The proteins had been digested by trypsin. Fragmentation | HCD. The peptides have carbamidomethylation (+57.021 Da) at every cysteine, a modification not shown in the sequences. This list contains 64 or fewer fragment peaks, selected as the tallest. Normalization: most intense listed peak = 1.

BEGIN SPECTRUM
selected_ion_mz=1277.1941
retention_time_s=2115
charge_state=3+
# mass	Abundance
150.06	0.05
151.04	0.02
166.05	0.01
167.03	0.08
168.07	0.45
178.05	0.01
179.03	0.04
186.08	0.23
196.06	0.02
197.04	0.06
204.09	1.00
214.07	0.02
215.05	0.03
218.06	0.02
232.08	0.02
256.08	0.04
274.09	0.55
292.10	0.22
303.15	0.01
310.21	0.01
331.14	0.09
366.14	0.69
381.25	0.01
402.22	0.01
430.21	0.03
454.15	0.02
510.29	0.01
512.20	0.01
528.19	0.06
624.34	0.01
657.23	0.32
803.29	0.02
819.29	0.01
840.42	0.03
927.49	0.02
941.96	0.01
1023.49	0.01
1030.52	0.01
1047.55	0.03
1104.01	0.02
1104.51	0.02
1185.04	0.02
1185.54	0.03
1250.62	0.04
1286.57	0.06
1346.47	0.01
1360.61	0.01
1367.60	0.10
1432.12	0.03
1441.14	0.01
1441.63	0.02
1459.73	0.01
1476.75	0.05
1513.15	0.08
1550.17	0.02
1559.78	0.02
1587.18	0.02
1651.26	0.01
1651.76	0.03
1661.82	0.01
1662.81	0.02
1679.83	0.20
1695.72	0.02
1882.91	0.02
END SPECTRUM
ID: CGLVPVLAENYN(+2350.83)K via the M+2 peak
Estimated confidence: 90%
Cleavages seen: 3 of 12; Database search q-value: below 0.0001; Measured neutral mass: 3828.560 Da (M+2 peak); Order not shown by the fragments: C1-G2, P5-K13
Matched peaks: 1047.55 [y9] | 218.06 [b2] | 331.14 [b3] | 430.21 [b4] | 1030.52 [y9-NH3] | 303.15 [a3] | 402.22 [a4] | 168.07 [HexNAc-2H2O] | 186.08 [HexNAc-H2O] | 204.09 [HexNAc] | 274.09 [NeuAc-H2O] | 292.10 [NeuAc] | 366.14 [HexHexNAc] | 512.20 [HexHexNAcFuc] | 528.19 [Hex2HexNAc] | 657.23 [HexHexNAcNeuAc] | 840.42 [Y1++] | 941.96 [Y2++] | 1104.01 [Y4++] | 1185.04 [Y5++] | 1476.75 [Y0] | 1679.83 [Y1] | 1882.91 [Y2] | 310.21 [LVP internal] | 381.25 [PVLA internal] | 510.29 [PVLAE internal] | 624.34 [PVLAEN internal] | 1104.51 [Y4++ isotope] | 1185.54 [Y5++ isotope]